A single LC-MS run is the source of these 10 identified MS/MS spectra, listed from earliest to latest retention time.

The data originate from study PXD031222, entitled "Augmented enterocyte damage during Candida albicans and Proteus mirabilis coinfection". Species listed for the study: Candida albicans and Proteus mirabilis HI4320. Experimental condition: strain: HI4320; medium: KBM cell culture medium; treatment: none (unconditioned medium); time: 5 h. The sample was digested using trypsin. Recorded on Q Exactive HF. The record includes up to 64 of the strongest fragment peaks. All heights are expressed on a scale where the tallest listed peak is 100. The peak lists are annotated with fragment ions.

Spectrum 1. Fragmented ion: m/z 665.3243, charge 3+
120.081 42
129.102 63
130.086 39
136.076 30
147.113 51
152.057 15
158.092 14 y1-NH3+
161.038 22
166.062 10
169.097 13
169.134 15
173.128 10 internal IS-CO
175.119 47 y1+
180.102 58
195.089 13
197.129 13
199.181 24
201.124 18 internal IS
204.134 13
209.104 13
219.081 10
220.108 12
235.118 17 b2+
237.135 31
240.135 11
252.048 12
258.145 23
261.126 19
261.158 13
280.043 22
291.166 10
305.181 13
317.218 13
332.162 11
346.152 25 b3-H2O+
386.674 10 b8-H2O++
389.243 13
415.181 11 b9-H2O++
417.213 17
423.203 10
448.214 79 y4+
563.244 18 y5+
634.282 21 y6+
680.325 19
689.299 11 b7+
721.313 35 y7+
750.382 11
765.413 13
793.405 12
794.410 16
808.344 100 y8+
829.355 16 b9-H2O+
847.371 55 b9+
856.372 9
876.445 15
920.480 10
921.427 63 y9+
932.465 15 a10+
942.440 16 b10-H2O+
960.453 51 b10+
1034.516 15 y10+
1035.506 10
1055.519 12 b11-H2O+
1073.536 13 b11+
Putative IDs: {"HPEGPGNTGLIISSADSGER": 0.99}
Error: +0.5 ppm | Bonds covered: 11 of 19

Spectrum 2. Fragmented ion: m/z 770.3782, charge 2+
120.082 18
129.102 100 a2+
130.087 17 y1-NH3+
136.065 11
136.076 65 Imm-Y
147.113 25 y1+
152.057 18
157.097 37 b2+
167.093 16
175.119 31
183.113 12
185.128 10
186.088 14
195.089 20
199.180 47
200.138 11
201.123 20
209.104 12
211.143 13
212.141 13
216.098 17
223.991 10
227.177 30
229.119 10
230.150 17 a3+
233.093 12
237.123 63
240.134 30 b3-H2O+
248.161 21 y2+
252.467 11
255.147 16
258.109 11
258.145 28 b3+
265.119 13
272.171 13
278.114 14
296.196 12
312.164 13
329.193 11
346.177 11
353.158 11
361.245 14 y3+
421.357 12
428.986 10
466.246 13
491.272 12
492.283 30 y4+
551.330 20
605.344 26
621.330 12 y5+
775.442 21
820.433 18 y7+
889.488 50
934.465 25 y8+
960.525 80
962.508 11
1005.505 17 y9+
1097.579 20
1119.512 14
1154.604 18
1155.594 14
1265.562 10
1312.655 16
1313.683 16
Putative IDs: {"GVTYNANAQEMLTK": 0.99}
Error: +1.3 ppm | Bonds covered: 10 of 13

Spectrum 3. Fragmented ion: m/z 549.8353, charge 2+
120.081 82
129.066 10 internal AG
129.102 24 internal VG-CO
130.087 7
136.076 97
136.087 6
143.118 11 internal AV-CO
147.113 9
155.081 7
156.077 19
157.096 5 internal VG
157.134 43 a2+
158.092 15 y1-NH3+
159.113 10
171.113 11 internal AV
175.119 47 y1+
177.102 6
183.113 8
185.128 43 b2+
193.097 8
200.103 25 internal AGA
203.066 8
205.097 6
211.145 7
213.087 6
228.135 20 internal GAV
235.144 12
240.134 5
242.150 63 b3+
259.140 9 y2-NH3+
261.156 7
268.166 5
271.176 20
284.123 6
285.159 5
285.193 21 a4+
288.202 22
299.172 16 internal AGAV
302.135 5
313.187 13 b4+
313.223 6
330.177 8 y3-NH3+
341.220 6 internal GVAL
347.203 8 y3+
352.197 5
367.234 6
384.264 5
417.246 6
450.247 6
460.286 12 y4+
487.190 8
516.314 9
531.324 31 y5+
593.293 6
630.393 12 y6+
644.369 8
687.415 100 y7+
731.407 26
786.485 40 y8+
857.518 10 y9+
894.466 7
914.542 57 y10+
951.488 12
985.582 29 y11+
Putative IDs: {"IAGAVGVALATR": 0.99}
Error: +0.3 ppm | Bonds covered: 10 of 11

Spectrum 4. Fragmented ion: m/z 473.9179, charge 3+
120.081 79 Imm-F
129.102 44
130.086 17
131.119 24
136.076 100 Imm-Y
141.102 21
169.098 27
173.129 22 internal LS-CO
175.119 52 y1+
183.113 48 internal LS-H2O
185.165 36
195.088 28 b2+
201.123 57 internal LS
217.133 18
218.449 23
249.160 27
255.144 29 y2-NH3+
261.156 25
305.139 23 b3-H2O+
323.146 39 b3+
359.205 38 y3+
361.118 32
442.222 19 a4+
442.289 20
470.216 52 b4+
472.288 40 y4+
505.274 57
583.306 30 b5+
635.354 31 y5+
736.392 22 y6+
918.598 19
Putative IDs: {"HGQFITTYLSPR": 0.99}
Error: +0.9 ppm | Bonds covered: 9 of 11

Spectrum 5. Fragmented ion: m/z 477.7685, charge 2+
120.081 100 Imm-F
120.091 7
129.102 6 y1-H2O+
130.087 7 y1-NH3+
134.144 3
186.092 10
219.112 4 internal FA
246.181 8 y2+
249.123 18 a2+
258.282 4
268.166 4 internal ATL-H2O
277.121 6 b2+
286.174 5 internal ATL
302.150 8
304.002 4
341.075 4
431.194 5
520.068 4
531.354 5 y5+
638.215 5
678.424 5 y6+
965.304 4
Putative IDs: {"FEFATLVK": 0.90}
Error: +0.2 ppm | Bonds covered: 3 of 7

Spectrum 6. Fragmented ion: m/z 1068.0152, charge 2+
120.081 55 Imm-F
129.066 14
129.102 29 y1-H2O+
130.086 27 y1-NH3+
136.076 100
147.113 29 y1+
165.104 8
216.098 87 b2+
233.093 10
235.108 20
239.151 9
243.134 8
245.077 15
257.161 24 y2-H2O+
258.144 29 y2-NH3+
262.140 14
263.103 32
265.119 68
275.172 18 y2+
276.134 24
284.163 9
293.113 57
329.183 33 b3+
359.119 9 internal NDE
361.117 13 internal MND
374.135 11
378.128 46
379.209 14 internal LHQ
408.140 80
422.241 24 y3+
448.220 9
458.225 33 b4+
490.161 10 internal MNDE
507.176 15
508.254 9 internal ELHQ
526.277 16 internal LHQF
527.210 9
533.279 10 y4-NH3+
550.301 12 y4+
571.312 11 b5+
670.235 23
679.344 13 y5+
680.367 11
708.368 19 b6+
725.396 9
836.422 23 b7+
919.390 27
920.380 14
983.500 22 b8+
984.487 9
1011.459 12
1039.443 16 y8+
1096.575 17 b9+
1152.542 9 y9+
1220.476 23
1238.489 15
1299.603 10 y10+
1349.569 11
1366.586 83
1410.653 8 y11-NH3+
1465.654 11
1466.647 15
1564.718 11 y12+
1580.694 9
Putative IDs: {"TNIELHQFIMNDEQFQK": 0.99}
Error: +0.2 ppm | Bonds covered: 13 of 16

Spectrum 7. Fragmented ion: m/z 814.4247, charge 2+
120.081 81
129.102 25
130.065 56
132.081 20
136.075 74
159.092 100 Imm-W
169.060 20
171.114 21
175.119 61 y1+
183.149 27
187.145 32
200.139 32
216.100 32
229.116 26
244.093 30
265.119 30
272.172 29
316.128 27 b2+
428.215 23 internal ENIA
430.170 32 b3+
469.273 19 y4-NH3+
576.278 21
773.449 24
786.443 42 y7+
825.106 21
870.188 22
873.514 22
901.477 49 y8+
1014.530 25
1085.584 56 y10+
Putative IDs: {"WENIALDAQTPLTR": 0.90}
Error: -1.1 ppm | Bonds covered: 6 of 13

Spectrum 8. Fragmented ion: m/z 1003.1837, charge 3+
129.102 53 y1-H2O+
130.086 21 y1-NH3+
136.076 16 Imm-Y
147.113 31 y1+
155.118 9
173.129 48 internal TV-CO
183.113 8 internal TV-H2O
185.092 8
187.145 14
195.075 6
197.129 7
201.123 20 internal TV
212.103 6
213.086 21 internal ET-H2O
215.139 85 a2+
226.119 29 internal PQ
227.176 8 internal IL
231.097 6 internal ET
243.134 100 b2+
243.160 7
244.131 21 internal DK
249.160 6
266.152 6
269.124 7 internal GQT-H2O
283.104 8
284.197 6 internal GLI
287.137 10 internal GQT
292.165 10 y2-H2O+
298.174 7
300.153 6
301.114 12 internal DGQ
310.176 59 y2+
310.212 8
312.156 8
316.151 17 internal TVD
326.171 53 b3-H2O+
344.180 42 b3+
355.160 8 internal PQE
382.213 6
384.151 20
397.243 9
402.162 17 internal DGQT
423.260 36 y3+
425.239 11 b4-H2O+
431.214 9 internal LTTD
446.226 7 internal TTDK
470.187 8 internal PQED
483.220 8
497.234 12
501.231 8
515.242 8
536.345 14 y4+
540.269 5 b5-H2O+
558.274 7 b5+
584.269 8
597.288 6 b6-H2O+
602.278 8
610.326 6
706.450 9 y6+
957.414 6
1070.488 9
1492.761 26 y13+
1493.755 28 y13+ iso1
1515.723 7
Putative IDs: {"IETVDGQTILTTDKPQEDESTGLIIYK": 0.90}
Error: +0.3 ppm | Bonds covered: 9 of 26

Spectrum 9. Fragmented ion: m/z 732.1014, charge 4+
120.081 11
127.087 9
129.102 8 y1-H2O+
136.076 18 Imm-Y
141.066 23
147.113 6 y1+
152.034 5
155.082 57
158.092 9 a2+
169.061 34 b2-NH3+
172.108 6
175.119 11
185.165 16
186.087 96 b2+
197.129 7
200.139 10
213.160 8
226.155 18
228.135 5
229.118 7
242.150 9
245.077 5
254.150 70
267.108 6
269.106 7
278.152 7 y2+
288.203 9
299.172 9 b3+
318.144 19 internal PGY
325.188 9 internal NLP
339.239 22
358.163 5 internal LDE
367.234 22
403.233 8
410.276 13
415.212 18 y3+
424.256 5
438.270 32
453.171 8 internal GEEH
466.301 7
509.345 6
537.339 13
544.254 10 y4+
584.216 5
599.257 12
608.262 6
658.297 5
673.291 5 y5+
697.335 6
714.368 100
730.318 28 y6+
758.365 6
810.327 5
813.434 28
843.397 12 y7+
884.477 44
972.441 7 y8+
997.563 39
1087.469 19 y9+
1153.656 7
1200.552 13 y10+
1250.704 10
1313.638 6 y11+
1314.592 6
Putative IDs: {"ANLPGYLGNC(+57.02)HASGTVILDELGEEHMK": 0.99}
Error: -1.1 ppm | Bonds covered: 13 of 26
Probably mixed in: VLPGVIAVPQGAWR, 2+, precursor 731.93. Ions: y1+ 175.119, b2+ 213.160, b4+ 367.234, b5+ 466.301, y6+ 714.368, y7+ 813.434, y8+ 884.477, y12+ 1250.704

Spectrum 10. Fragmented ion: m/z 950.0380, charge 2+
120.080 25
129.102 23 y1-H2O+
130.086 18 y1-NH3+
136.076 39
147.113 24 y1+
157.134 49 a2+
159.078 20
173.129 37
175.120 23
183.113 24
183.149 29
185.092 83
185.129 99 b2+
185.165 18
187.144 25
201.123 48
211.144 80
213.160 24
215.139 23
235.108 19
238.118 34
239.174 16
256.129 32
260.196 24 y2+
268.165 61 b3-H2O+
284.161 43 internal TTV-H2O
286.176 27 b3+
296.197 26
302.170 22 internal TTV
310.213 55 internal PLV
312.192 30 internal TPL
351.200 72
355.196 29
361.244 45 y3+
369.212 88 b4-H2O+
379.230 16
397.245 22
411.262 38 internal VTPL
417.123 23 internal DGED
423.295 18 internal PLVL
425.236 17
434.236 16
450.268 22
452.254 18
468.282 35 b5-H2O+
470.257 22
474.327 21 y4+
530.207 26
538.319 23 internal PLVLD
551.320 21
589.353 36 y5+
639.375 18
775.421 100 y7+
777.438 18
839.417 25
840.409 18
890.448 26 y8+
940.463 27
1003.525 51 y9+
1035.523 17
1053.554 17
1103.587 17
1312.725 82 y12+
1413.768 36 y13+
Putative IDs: {"LATTVTPLVLDGEDLTLK": 0.99}
Error: +0.1 ppm | Bonds covered: 12 of 17